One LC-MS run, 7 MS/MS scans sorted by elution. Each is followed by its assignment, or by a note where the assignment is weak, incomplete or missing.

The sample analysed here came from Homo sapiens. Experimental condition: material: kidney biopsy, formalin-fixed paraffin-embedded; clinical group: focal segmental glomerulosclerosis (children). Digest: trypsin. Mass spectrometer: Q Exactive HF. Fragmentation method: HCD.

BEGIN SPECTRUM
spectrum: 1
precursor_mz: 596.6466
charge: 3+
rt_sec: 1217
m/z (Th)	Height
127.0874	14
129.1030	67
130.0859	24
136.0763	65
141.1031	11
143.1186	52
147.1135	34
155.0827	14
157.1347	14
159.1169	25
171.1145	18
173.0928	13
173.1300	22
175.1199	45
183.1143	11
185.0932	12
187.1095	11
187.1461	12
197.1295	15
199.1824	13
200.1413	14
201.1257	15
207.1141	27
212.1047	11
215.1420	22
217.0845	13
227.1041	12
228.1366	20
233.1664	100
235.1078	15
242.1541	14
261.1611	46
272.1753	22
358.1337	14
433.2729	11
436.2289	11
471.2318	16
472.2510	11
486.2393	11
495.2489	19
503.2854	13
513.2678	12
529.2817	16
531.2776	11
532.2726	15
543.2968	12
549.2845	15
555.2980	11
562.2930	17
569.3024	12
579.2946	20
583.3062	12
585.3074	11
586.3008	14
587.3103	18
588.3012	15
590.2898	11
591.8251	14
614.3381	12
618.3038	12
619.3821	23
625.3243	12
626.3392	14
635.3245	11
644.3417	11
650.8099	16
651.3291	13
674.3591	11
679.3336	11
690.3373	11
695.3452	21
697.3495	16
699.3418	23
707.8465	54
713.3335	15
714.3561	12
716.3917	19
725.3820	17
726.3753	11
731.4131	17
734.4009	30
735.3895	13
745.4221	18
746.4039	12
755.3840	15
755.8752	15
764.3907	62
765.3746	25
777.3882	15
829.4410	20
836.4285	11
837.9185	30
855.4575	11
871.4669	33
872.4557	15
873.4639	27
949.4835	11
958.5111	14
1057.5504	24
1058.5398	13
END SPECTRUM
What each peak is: 233.1664 is a(2), 129.1030 is y(1)-H2O, 764.3907 is y(13)++, 707.8465 is y(12)++, 261.1611 is b(2), 147.1135 is y(1), 871.4669 is y(8), 734.4009 is y(7), 837.9185 is y(14)++, 1057.5504 is y(9), 130.0859 is y(1)-NH3, 699.3418 is y(12)-NH3++, 619.3821 is y(6), 716.3917 is y(7)-H2O, 650.8099 is y(11)++, 529.2817 is y(9)++, 713.3335 is b(12)-NH3++, 755.3840 is y(13)-H2O++, 755.8752 is y(13)-NH3++, 714.3561 is b(6)-NH3, 585.3074 is b(5)-NH3, 436.2289 is y(8)++, 433.2729 is y(4)
Candidate: IFINNEWHDSVSGK[Methyl]K
Estimated confidence: probable, 85%
From protein: Aldehyde dehydrogenase 1A1 (ALDH1A1, P00352)

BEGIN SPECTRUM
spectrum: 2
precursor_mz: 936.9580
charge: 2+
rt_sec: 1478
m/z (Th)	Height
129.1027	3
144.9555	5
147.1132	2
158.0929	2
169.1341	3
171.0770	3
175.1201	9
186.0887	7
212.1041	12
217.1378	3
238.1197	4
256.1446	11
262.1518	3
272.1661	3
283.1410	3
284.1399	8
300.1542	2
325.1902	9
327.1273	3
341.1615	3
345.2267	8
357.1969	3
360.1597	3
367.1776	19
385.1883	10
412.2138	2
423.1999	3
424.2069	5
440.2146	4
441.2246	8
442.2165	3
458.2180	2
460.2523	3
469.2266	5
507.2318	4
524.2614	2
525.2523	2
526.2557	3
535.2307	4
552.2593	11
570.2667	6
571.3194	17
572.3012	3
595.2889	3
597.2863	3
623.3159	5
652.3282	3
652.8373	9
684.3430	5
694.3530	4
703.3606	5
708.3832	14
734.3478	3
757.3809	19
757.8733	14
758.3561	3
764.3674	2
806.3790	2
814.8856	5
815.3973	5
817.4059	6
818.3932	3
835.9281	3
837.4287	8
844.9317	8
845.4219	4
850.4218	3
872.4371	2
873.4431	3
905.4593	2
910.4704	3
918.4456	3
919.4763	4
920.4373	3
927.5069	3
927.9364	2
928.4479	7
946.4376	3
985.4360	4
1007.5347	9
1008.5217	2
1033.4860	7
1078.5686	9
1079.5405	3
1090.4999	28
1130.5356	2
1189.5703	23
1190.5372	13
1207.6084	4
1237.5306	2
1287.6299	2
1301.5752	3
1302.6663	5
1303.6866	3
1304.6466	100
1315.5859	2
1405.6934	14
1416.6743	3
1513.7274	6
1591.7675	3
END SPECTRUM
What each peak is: 1090.4999 is y(9), 1189.5703 is y(10), 757.3809 is y(13)++, 325.1902 is internal-PNI, 175.1201 is y(1), 345.2267 is y(3), 1033.4860 is y(8), 928.4479 is precursor-NH3++, 817.4059 is y(6), 1513.7274 is y(13), 684.3430 is b(6), 1302.6663 is y(11), 814.8856 is y(14)++, 623.3159 is y(5), 440.2146 is internal-DPNI, 217.1378 is a(2), 360.1597 is b(3), 460.2523 is y(4), 946.4376 is y(7), 595.2889 is y(10)++, 1416.6743 is y(12), 927.9364 is precursor-H2O++, 806.3790 is y(14)-NH3++, 158.0929 is y(1)-NH3
Candidate: IMDPNIVGSEH[Carbamidomethyl]YDVAR
Estimated confidence: favoured, 75%

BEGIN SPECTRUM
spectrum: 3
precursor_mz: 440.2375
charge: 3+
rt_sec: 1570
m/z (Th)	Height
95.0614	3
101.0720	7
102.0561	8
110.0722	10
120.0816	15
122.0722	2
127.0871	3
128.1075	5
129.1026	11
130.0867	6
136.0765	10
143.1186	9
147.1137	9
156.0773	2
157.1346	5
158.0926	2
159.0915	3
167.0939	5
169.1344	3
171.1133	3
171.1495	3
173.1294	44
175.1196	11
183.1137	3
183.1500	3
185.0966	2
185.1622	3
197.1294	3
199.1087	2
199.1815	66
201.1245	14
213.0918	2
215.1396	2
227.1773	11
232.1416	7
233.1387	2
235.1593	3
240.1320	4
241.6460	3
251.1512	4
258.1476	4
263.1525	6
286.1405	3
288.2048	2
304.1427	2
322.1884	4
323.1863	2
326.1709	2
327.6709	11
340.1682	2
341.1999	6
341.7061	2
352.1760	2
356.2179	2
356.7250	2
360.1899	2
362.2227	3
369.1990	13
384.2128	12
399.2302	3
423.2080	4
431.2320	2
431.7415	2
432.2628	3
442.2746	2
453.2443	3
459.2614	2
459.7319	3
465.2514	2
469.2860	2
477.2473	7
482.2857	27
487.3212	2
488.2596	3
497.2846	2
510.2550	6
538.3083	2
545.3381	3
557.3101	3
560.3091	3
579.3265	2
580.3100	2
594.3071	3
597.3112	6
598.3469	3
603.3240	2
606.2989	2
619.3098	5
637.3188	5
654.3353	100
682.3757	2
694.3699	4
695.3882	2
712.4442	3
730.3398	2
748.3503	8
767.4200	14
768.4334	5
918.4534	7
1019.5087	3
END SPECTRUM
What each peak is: 173.1294 is a(2), 120.0816 is imm. F, 201.1245 is b(2), 129.1026 is y(1)-H2O, 110.0722 is imm. H, 147.1137 is y(1), 748.3503 is y(5), 102.0561 is imm. E, 918.4534 is y(7), 341.1999 is y(2), 130.0867 is y(1)-NH3, 510.2550 is y(8)++, 619.3098 is y(4), 258.1476 is internal-VTG, 488.2596 is y(3), 1019.5087 is y(8), 459.7319 is y(7)++, 183.1137 is b(2)-H2O, 323.1863 is y(2)-H2O, 682.3757 is b(7)-H2O, 730.3398 is y(5)-H2O
Candidate: TVVTGIEMFH[Carbamidomethyl]K
Estimated confidence: favoured, 75%

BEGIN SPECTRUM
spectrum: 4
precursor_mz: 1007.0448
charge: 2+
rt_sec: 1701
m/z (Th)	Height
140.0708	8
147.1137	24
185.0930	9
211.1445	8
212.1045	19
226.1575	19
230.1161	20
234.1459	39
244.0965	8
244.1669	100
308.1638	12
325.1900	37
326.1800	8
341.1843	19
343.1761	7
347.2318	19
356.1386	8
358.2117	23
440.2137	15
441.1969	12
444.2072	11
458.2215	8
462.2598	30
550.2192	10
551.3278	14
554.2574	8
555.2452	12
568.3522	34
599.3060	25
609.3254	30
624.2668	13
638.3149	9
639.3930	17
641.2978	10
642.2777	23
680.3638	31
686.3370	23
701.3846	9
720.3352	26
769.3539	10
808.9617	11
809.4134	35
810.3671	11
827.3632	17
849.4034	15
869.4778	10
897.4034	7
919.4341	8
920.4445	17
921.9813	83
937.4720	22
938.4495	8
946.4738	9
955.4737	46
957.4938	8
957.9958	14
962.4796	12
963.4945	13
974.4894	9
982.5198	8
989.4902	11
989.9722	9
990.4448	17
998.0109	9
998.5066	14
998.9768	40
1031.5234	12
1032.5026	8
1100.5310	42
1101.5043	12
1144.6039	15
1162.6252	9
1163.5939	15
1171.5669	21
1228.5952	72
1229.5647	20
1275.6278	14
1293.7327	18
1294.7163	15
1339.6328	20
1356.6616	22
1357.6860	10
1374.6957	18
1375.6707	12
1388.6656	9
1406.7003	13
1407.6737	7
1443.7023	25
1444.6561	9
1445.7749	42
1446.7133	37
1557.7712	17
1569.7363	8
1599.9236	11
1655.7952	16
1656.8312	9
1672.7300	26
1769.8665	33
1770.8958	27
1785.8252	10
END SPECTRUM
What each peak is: -
Candidate: unassigned

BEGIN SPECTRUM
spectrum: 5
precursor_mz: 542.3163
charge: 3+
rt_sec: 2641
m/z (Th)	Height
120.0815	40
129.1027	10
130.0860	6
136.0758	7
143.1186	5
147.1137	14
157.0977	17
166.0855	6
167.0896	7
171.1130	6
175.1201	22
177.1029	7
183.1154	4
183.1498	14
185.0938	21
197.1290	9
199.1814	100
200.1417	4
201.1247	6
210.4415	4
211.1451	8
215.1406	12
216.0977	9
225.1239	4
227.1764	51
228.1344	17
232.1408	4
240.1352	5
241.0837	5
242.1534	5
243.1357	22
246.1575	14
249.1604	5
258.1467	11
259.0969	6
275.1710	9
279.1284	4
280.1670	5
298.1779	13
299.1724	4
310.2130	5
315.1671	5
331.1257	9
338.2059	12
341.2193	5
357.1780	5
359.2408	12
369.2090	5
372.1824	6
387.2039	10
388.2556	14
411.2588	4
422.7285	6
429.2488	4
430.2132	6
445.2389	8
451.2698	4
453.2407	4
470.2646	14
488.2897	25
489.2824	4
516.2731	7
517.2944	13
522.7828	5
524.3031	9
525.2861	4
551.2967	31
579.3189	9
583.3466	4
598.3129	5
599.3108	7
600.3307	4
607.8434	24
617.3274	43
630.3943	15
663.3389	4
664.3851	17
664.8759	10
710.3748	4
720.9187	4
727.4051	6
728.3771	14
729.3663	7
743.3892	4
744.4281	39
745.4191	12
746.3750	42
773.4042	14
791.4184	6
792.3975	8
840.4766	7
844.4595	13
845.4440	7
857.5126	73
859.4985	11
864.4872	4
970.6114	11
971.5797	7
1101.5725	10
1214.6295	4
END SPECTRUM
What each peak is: 551.2967 is y(9)++, 607.8434 is y(10)++, 175.1201 is y(1), 185.0938 is b(2), 157.0977 is a(2), 664.3851 is y(11)++, 773.4042 is y(5), 298.1779 is b(3), 844.4595 is y(6), 1101.5725 is y(9), 387.2039 is y(5)++, 579.3189 is y(4), 599.3108 is y(10)-NH3++, 136.0758 is imm. Y, 422.7285 is y(6)++, 280.1670 is b(3)-H2O, 522.7828 is y(8)++, 411.2588 is b(4), 720.9187 is y(12)++, 451.2698 is y(3)
Candidate: SPILLGSLAH[Carbamidomethyl]QIYR
Estimated confidence: favoured, 75%

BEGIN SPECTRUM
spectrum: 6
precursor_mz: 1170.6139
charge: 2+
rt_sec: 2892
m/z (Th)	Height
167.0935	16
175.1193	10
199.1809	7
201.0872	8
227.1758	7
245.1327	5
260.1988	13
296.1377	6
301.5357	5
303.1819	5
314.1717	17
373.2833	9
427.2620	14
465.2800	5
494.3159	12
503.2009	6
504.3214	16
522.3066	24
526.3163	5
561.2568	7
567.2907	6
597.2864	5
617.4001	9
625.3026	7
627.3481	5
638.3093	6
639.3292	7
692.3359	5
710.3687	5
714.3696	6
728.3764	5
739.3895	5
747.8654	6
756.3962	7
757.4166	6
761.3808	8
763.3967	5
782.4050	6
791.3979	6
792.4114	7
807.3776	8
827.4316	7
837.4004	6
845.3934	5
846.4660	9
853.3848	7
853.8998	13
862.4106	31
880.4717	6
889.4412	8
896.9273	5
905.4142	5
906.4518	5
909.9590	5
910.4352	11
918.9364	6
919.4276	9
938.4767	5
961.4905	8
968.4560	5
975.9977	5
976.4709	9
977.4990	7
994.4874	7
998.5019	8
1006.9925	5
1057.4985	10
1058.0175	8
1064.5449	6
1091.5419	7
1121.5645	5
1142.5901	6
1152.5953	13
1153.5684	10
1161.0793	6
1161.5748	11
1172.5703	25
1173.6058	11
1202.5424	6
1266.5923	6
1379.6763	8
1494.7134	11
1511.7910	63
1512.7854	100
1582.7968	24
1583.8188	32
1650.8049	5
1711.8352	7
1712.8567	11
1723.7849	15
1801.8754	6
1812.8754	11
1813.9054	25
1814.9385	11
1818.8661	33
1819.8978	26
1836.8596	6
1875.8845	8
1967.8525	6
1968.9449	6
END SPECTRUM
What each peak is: 1818.8661 is b(16)-H2O, 862.4106 is b(15)++, 522.3066 is b(4), 504.3214 is y(4), 1723.7849 is b(15), 853.8998 is b(15)-NH3++, 260.1988 is y(2), 1494.7134 is b(13), 910.4352 is b(16)-NH3++, 373.2833 is y(3), 846.4660 is y(7), 617.4001 is y(5), 961.4905 is y(8), 998.5019 is y(17)-NH3++, 227.1758 is b(2), 199.1809 is a(2), 625.3026 is b(11)-NH3++, 977.4990 is b(8)-NH3, 853.3848 is b(15)-H2O++, 747.8654 is b(13)++, 1801.8754 is y(16)-NH3, 880.4717 is b(7), 1836.8596 is b(16), 918.9364 is b(16)++, 1006.9925 is y(17)++, 909.9590 is y(16)++
Candidate: IITH[Carbamidomethyl]PNFNGNTLDNDIMLIK
Estimated confidence: favoured, 75%

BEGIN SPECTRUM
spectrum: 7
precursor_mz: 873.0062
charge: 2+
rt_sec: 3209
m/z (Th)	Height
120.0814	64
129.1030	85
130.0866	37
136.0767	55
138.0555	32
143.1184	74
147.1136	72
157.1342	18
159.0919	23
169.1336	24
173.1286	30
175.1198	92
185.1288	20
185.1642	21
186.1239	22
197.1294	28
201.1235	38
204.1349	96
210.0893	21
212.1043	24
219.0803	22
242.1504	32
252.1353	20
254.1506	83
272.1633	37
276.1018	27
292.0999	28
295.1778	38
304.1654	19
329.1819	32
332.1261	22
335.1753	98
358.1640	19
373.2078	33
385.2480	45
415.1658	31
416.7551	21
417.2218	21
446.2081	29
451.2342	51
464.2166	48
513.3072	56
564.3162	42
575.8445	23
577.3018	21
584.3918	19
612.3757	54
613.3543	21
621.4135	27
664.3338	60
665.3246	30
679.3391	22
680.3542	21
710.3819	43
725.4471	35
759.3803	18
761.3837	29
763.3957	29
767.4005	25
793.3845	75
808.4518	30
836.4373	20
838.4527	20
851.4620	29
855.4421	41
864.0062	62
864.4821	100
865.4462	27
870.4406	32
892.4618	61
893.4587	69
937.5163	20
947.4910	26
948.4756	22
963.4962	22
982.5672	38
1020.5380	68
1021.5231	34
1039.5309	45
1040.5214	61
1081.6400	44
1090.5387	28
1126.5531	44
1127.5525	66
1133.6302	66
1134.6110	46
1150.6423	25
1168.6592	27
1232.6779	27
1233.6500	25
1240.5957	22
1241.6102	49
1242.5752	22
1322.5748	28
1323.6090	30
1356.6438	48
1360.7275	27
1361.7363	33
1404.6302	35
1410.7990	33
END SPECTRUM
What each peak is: 864.4821 is precursor-NH3++, 335.1753 is y(3), 204.1349 is y(2), 129.1030 is y(1)-H2O, 254.1506 is b(2)-H2O, 147.1136 is y(1), 1020.5380 is y(10), 1133.6302 is y(11), 864.0062 is precursor-H2O++, 664.3338 is y(6), 513.3072 is b(4), 612.3757 is b(5), 464.2166 is y(4), 385.2480 is b(3), 1081.6400 is b(10), 272.1633 is b(2), 130.0866 is y(1)-NH3, 725.4471 is b(6), 1361.7363 is y(13) M+1, 1410.7990 is b(13), 446.2081 is y(4)-H2O, 763.3957 is y(7), 1360.7275 is y(13), 1232.6779 is y(12), 575.8445 is b(11)-H2O++, 186.1239 is y(2)-H2O, 577.3018 is y(5)
Candidate: EK[Methyl]IQVLGSLVSLEMGK
Estimated confidence: favoured, 65%
Next best: E[Methyl]KIQVLGSLVSLEMGK (outside chance, 25%)
Positional isomers that this scan does not fully resolve.
From protein: Alpha-aminoadipic semialdehyde dehydrogenase (ALDH7A1, P49419)